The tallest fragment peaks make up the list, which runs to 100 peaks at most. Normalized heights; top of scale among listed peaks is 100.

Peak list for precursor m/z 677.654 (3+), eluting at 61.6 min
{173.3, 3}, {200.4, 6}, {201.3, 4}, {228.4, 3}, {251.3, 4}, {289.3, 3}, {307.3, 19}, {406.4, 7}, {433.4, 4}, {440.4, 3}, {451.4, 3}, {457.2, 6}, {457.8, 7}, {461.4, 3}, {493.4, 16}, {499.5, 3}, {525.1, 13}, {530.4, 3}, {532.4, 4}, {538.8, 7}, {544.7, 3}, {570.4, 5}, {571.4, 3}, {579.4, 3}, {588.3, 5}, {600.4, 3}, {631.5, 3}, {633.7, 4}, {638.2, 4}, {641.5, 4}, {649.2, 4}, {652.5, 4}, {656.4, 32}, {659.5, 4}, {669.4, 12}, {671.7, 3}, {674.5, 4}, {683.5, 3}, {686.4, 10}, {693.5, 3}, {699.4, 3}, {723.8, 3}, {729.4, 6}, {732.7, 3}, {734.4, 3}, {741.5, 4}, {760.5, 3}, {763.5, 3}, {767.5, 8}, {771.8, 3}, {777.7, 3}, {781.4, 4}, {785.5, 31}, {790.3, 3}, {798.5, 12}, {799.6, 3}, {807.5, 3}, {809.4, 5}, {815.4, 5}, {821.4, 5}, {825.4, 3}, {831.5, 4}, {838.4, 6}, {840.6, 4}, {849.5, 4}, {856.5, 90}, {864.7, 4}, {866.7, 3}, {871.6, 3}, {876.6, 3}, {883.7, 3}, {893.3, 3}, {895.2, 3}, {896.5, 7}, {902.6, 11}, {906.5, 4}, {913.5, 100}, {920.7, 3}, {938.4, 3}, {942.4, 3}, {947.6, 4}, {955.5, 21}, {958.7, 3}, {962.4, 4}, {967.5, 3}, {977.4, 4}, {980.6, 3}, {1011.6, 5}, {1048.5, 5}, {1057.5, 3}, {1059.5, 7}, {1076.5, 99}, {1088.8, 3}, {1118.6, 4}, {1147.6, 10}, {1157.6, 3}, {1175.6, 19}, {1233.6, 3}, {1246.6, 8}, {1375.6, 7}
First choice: NLDRAVEDYVAEYSVC[+57.0215]K - 0.99
Modified residues: carbamidomethylation on C16
Theoretical neutral mass: 2029.9415 Da
Intensity explained: 61%
Bond coverage: 13 of 16
From protein: Complement component C9 (C9, A0ABM5FU52)
Observed mass: 2029.940 Da
Matched peaks: 307.3 -> y2 | 406.4 -> y3 | 493.4 -> y4 | 499.5 -> b4 | 570.4 -> b5 | 656.4 -> y5 | 669.4 -> b6 | 785.5 -> y6 | 798.5 -> b7 | 799.6 -> b7 13C | 856.5 -> y7 | 902.6 -> y15^2+ | 913.5 -> b8 | 955.5 -> y8 | 1076.5 -> b9 | 1118.6 -> y9 | 1175.6 -> b10 | 1233.6 -> y10 | 1246.6 -> b11 | 1375.6 -> b12

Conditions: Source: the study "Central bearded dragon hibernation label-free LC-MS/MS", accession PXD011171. In terms of species, the sample is from Pogona vitticeps. The digesting enzyme was trypsin. The instrument in this experiment was Orbitrap Fusion Lumos. Fragment m/z values are accurate only to about 0.5.